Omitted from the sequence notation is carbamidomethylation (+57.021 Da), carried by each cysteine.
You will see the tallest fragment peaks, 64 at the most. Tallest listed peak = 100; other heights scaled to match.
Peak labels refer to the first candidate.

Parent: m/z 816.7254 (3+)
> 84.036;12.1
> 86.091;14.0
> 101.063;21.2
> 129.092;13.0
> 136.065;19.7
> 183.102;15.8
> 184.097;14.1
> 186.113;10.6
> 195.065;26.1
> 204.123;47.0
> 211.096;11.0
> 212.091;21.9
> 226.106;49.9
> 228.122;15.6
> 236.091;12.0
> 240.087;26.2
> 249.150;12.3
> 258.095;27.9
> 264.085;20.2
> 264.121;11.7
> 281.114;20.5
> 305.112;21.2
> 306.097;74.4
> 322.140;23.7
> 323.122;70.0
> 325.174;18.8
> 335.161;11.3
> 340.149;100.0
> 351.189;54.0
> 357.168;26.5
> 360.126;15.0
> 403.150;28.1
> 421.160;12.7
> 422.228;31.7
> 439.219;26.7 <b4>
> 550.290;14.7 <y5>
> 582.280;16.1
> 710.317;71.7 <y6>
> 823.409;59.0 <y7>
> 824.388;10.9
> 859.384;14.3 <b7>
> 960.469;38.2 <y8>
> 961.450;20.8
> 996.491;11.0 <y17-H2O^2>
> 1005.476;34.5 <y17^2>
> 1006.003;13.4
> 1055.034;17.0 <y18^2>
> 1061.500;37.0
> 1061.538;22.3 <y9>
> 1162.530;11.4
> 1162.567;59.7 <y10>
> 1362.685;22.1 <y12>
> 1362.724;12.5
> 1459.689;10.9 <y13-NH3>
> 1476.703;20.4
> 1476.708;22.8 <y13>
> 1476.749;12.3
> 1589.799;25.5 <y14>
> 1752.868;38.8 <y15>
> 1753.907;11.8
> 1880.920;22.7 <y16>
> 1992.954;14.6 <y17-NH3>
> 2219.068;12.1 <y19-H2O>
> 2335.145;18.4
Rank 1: NPQVEQYLNSLTTHLCQAFGK, probability 0.99
Modified residues: only the fixed ones | Formula: C107H166N30O34S | Theoretical neutral mass: 2447.1903 Da | Precursor error: -14.7 ppm | Cleavages seen: 13 of 20 | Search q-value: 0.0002 | Source protein: Flavodoxin family protein (EC574_03845, A0A438ZJ45) | Species: Helicobacter pylori | Precursor neutral mass: 2447.154 Da | Order taken from the database: N1-Q3, S10-L11, Q17-K21

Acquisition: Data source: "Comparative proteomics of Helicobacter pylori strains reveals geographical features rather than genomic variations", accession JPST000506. Sample details: organism: Helicobacter pylori. Digestion enzyme: trypsin.